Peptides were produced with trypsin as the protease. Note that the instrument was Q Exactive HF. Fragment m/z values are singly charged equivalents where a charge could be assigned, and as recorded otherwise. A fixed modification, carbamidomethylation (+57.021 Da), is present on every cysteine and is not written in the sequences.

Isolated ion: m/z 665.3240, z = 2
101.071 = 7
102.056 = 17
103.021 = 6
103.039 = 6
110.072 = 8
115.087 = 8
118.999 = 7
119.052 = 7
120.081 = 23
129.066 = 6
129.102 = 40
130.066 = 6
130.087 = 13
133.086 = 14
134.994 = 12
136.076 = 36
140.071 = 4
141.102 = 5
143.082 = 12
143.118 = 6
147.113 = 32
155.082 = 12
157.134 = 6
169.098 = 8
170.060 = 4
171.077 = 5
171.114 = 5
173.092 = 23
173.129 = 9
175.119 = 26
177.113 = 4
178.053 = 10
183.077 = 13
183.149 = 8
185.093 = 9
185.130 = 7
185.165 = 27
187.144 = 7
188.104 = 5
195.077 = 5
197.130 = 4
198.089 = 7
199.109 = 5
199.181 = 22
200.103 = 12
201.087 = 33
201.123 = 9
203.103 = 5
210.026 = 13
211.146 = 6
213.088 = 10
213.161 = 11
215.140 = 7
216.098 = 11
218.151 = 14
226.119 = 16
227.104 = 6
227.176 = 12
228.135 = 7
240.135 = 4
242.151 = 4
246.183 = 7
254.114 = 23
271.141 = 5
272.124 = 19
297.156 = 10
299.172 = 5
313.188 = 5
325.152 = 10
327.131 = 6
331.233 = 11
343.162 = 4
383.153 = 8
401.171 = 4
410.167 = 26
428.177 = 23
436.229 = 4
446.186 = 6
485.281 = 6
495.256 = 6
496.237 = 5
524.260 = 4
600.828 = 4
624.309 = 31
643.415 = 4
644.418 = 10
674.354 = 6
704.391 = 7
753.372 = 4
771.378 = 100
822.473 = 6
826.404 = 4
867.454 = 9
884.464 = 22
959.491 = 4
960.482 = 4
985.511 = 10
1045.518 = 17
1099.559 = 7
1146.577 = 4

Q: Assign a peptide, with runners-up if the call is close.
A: ETNTIFTSFNR 0.99

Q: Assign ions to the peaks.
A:
m/z 771.38: y6
m/z 624.31: y5
m/z 175.12: y1
m/z 120.08: imm. F
m/z 428.18: b4-H2O
m/z 884.46: y7
m/z 102.06: a1
m/z 985.51: y8
m/z 213.09: b2-H2O
m/z 1099.56: y9
m/z 446.19: b4
m/z 327.13: b3-H2O
m/z 203.10: a2
m/z 436.23: y3
m/z 753.37: y6-H2O